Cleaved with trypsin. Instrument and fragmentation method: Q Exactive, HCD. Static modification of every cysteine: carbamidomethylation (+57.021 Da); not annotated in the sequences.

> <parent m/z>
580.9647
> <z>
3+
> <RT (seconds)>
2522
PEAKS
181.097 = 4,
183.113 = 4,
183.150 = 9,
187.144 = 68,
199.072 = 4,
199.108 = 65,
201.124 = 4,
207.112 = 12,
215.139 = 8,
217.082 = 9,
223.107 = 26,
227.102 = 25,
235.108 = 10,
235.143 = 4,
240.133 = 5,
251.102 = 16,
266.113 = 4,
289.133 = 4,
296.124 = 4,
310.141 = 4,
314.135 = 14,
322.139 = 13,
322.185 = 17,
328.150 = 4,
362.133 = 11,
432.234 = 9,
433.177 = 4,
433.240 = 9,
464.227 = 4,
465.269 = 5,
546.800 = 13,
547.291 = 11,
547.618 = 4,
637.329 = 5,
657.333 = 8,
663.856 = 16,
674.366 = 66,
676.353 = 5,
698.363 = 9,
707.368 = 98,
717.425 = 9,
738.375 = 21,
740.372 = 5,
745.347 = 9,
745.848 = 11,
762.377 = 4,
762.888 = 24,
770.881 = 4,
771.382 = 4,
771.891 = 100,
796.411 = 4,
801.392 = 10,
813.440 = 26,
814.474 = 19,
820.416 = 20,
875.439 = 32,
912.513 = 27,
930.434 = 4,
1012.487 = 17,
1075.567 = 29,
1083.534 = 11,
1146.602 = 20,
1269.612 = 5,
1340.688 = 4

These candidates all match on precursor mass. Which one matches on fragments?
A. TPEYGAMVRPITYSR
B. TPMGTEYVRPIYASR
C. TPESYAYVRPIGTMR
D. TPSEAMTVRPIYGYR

Choice C (TPESYAYVRPIGTMR). Matches among the b and y ions: 6 for A, 4 for B, 10 for C and 4 for D.

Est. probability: 0.99
Peak labels: {"771.891": "y13(2+)", "707.368": "y12(2+)", "674.366": "y6", "199.108": "b2", "1075.567": "y9-NH3", "912.513": "y8-NH3", "223.107": "int. SY-CO", "813.440": "y7-NH3", "227.102": "int. PE", "762.888": "y13-H2O(2+)", "820.416": "y14(2+)", "1146.602": "y10-NH3", "663.856": "y11(2+)", "251.102": "int. SY", "314.135": "int. PES", "546.800": "y9(2+)", "322.139": "int. SYA", "207.112": "int. YA-CO", "235.108": "int. YA", "217.082": "int. ES", "698.363": "y12-H2O(2+)", "657.333": "y6-NH3", "465.269": "y8(2+)", "181.097": "b2-H2O", "464.227": "y4", "328.150": "b3", "296.124": "int. PES-H2O", "289.133": "y2-NH3", "310.141": "b3-H2O", "199.072": "int. ES-H2O"}